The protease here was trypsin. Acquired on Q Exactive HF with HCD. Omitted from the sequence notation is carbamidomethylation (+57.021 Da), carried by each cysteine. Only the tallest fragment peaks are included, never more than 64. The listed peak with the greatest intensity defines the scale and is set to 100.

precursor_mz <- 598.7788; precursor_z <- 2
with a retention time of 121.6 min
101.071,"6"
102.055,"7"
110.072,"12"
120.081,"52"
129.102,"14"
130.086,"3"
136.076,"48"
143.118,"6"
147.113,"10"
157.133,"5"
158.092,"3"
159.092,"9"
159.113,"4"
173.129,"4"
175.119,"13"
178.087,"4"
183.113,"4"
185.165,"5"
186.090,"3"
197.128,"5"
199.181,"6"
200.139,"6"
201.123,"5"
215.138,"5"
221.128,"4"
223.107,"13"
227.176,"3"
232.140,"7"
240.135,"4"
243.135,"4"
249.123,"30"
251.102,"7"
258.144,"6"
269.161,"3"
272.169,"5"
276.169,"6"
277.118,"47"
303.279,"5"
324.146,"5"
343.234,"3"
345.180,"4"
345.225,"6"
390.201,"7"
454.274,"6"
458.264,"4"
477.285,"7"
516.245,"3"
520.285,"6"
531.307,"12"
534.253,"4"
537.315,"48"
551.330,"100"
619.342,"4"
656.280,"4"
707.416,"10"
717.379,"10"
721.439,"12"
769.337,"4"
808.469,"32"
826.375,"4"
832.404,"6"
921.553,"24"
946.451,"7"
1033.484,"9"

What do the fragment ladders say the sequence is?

A precursor at m/z 598.7788 with charge 2+ means a neutral mass of 1195.543 Da.

Series: y; read from: C-terminus; start: water plus a proton (19.018):
y1 175.119: +156.101 = R
y2 232.140: +57.021 = G
y3 345.225: +113.085 = L/I
y4 531.307: +186.082 = W
y5 717.379: +186.072 = W
y6 832.404: +115.025 = D
y7 946.451: +114.047 = N
y8 1033.484: +87.033 = S
From the last y ion to the whole peptide (MH+): 163.07 = Y

For the matched peptide, YSNDWWIGR, the calculated mass is 1195.541 Da. Telling L from I takes more than these masses.

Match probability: 99%
What each peak is: 136.076 imm(Y) | 158.092 y1-NH3 | 159.092 imm(W) | 175.119 y1 | 223.107 a2 | 232.140 y2 | 251.102 b2 | 345.225 y3 | 531.307 y4 | 717.379 y5 | 832.404 y6 | 946.451 y7 | 1033.484 y8